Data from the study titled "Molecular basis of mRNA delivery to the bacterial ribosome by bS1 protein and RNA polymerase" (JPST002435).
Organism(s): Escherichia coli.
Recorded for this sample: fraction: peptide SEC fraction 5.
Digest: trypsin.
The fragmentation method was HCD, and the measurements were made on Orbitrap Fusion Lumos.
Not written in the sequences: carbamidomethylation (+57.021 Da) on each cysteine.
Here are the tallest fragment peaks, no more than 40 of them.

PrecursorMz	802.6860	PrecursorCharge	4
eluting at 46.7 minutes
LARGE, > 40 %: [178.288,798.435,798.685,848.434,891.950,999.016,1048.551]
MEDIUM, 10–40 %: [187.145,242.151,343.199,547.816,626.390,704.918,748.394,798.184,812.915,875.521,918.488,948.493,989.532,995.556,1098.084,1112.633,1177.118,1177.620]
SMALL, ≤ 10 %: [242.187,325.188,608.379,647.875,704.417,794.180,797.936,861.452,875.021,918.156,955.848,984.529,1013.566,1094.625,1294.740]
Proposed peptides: {"LQTLGLTQGTVVTISAEGEDE[+14.0157]QKAVEHLVK": "10%", "LQTLGLTQGTVVTISAEGE[+14.0157]DEQKAVEHLVK": "10%", "LQTLGLTQGTVVTISAEGEDEQKAVE[+14.0157]HLVK": "10%"}
Positional isomers that this scan does not fully resolve.
Assigned peaks, taking the likeliest candidate:
242.151	b2+
325.188	b3-H2O+
343.199	b3+
608.379	b6-H2O+
626.390	b6+
748.394	y13++
798.184	prec-H2O++++
798.435	prec-NH3++++
798.685	prec-NH3++++ iso1
812.915	y14++
848.434	y15++
861.452	y24+++
891.950	y16++
918.156	y26+++
918.488	y26+++ iso1
948.493	y17++
955.848	y27+++
989.532	y28+++
995.556	b10-H2O+
999.016	y18++
1013.566	b10+
1048.551	y19++
1094.625	b11-H2O+
1098.084	y20++
1112.633	b11+
1177.118	y22++
1177.620	y22++ iso1
1294.740	b13-H2O+